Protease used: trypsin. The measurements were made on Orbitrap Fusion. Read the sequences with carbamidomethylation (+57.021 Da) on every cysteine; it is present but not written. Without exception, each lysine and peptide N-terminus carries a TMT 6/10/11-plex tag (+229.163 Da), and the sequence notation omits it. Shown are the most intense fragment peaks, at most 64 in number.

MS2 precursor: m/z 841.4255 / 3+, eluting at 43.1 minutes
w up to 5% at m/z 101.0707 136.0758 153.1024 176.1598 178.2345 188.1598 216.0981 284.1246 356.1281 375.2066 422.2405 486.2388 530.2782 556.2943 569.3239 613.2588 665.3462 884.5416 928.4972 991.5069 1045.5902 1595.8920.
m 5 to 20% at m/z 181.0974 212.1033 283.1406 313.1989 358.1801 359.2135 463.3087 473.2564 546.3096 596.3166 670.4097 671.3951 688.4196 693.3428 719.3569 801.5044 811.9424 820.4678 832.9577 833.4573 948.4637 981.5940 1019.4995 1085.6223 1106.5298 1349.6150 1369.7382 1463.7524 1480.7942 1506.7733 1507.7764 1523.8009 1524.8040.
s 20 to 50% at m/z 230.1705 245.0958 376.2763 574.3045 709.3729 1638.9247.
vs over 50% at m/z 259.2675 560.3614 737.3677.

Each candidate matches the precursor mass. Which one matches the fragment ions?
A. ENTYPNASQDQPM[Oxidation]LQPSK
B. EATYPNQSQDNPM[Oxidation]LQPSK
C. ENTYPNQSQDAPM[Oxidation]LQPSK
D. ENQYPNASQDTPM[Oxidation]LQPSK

A
Series b and y, matched ions: 14 for A, 7 for B, 11 for C and 8 for D.

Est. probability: 99%
What each peak is: immonium Q at 101.07 | immonium Y at 136.08 | internal PN at 212.10 | internal NT at 216.10 | cleaved tag at 230.17 | internal PM[Oxidation] at 245.10 | internal PNA at 283.14 | internal PM[Oxidation]L at 358.18 | b1 at 359.21 | y1 at 376.28 | y2 at 463.31 | b2 at 473.26 | internal QPM[Oxidation]L at 486.24 | a3 at 546.31 | b3-H2O at 556.29 | y3 at 560.36 | b3 at 574.30 | internal PNASQD at 613.26 | y4-H2O at 670.41 | y4-NH3 at 671.40 | y4 at 688.42 | a4 at 709.37 | b4-H2O at 719.36 | b4 at 737.37 | y5 at 801.50 | y6-CH4SO at 884.54 | b6 at 948.46 | y7-CH4SO at 981.59 | a7 at 991.51 | b7 at 1019.50 | y7 at 1045.59 | b8 at 1106.53 | b10 at 1349.62